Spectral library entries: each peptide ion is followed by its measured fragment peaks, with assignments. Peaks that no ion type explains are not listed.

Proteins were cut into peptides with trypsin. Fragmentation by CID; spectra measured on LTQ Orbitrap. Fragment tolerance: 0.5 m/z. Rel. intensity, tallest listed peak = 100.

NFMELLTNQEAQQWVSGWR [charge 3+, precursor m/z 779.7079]
418.21:22 [y3]
459.95:19 [y7^2]
505.49:57 [y4]
604.40:31 [y5]
624.12:18 [y10^2]
635.56:13 [b5]
710.58:14 [b12^2]
731.32:19 [b6-NH3]
748.48:52 [b6]
852.08:35 [y14^2]
867.39:42 [b14^2]
908.35:24 [y15^2 or b15-H2O^2]
916.96:76 [b15^2]
960.50:24 [b16^2]
972.90:39 [y16^2]
1081.90:100 [b18^2]
1291.53:12 [b11]
1547.73:12 [b13]
Match probability: 0.99